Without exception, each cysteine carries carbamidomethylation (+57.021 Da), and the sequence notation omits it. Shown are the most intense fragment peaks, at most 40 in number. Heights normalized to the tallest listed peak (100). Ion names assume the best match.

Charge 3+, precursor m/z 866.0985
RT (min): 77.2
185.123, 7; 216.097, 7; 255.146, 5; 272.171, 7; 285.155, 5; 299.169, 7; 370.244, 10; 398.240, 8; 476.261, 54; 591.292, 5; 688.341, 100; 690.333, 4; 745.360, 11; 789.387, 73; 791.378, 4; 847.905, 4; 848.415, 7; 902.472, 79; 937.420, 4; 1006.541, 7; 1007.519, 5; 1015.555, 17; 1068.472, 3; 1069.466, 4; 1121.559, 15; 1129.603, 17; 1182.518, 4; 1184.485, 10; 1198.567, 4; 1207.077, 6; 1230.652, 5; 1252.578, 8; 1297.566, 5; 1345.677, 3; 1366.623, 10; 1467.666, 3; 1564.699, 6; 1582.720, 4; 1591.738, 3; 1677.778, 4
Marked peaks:
- 216.097: int NT
- 255.146: y2-NH3
- 272.171: y2
- 299.169: b4
- 370.244: a5
- 398.240: b5
- 476.261: y4
- 591.292: y5
- 688.341: y6
- 789.387: y7
- 791.378: b16²⁺
- 847.905: b17²⁺
- 902.472: y8
- 1006.541: b11
- 1015.555: y9
- 1121.559: b12
- 1129.603: y10
- 1230.652: y11
- 1252.578: b13
- 1366.623: b14
- 1467.666: b15
- 1564.699: b16-NH3
- 1677.778: b17-NH3
Putative peptide: ALGGVLDSHGVDMNTNLLTPDGFPR (very high)
Modified residues: none | Chemical formula: C112H178N32O37S | Mass error: -0.6 ppm | Cleavages seen: 14 of 24 | Order not shown by the fragments: A1-G4, L6-V11, G22-F23, P24-R25

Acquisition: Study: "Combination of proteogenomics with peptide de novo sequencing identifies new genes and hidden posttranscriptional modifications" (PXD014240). Origin (species): Sordaria macrospora. Recorded for this sample: strain: R19027 (wild type); genotype: wild type; genome: PRJNA391581; material: mycelium; time: 7 days; medium: BMM liquid medium; method: trypsin digestion, pH 8. The peptides result from digestion with trypsin.